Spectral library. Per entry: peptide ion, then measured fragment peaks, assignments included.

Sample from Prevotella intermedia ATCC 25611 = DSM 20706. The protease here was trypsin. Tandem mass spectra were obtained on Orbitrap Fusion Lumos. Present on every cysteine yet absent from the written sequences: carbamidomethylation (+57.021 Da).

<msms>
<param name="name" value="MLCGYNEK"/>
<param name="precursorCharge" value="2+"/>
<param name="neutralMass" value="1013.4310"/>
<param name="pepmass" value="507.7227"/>
<mz>217.137 770.314 408.224 173.128 815.441 104.053 610.283 172.115 883.397 86.096 129.102 555.325 133.043 245.132 390.199 718.388 147.113 84.081 753.289 233.128 201.124 385.661 381.123 136.076 130.086 624.209 669.335 553.261 373.172 418.266 276.156 556.252 495.166 475.249 651.325 399.219 379.125 261.124 405.163 244.093 218.060 797.430 771.416 752.302 258.145 131.118 398.182 728.373 821.395 274.122 607.183 558.307 537.314 464.177 110.071 538.240 355.162 87.055 376.656 442.202 353.128 490.157 480.174 175.119</mz>
<ab>1.00 0.75 0.54 0.48 0.42 0.33 0.30 0.27 0.22 0.17 0.17 0.17 0.14 0.14 0.13 0.12 0.11 0.10 0.10 0.09 0.08 0.08 0.07 0.07 0.07 0.07 0.06 0.06 0.06 0.05 0.05 0.05 0.05 0.05 0.04 0.04 0.03 0.03 0.03 0.03 0.03 0.03 0.03 0.03 0.03 0.03 0.03 0.03 0.03 0.02 0.02 0.02 0.02 0.02 0.02 0.02 0.02 0.02 0.02 0.02 0.02 0.02 0.02 0.02</ab>
<ion>"a2" "y6" "" "" "" "Imm-M" "y5" "" "y7" "Imm-L/I" "y1-H2O" "" "Imm-C(cam)" "b2" "y3" "" "y1" "Imm-K-NH3" "y6-NH3" "" "" "y6^2" "internal CGY" "Imm-Y" "y1-NH3" "" "" "y4" "y3-NH3" "" "y2" "" "internal CGYN" "" "" "" "" "" "b3" "internal NE" "internal CG" "" "" "y6-H2O" "y2-H2O" "" "" "" "" "internal LC" "" "" "" "internal GYNE" "" "" "" "Imm-N" "y6-H2O^2" "y7^2" "" "" "" ""</ion>
</msms>
Assignment confidence: 0.99